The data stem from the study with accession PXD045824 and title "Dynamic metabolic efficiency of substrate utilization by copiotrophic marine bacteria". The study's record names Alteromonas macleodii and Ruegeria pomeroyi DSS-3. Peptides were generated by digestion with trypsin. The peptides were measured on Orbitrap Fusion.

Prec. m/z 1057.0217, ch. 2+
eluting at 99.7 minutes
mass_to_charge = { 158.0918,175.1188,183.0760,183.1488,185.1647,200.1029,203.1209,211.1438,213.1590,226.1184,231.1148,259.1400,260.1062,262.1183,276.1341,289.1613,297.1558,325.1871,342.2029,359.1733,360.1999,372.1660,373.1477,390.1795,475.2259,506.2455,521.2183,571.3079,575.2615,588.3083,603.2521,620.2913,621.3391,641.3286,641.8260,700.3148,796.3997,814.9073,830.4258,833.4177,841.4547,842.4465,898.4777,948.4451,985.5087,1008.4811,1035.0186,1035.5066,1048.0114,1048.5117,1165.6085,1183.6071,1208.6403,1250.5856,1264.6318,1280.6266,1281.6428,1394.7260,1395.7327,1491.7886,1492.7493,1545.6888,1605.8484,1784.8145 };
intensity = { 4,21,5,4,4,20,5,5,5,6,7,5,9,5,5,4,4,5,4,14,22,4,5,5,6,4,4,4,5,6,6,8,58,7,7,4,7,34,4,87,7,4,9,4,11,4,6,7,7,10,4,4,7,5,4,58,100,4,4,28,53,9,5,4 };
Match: AQIGDTFLYRDPDTMLTR [fairly confident]
Mods: none; Molecular formula: C92H145N25O30S; Monoisotopic mass: 2112.0310 Da; Bond coverage: 6 of 17; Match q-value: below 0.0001; Protein's organism: Ruegeria pomeroyi; Observed mass: 2112.029 Da; Residues whose order the peaks leave open: A1-Q2, I3-D5, T6-R10, P12-D13, T14-T17
Matched peaks: y_7 (833.4177), y_5 (621.3391), b_11 (1280.6266), y_13++ (814.9073), y_1 (175.1188), b_2 (200.1029), prec-NH3++ (1048.5117), prec-H2O++ (1048.0114), y_10-NH3 (1250.5856), b_2-NH3 (183.0760), y_2-NH3 (259.1400), y_1-NH3 (158.0918), y_8 (948.4451), b_10 (1165.6085)